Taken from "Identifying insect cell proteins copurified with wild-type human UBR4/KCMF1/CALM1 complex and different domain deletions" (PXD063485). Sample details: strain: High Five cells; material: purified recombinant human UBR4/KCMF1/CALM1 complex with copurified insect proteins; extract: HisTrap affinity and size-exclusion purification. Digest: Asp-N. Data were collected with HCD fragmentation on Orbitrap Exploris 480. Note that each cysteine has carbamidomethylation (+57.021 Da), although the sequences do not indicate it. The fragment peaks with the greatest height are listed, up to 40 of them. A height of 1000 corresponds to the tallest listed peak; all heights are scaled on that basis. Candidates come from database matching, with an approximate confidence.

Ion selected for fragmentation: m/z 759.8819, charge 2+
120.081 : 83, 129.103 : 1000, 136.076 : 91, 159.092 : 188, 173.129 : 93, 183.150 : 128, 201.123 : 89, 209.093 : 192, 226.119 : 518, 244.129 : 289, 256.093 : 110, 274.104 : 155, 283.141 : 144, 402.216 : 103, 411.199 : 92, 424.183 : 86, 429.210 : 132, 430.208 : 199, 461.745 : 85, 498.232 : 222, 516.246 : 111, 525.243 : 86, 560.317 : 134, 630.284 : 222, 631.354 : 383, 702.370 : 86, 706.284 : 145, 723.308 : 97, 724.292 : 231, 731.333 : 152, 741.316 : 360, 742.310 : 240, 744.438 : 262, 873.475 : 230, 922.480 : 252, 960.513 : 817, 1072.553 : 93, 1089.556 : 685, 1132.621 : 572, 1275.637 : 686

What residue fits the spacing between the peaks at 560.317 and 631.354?
Spacing 71.037 -> alanine (A), residue mass 71.037.

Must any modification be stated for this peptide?
No modifications to list.

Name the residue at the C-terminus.
Alanine (A).

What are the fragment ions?
y5 (560.317) | y6 (631.354) | y7 (744.438) | y8 (873.475) | y9 (960.513) | y10 (1089.556) | y11 (1275.637) | y12 2+ (702.370) | b2 (244.129) | b3 (430.208) | b2-H2O (226.119) | a3 (402.216) | immonium W (159.092)

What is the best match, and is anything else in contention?
DKWESEIASNIRA
Confidence: 99%

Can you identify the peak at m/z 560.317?
The peak at m/z 560.317 is assigned to y5, which represents the last 5 residues (SNIRA), charge 1+.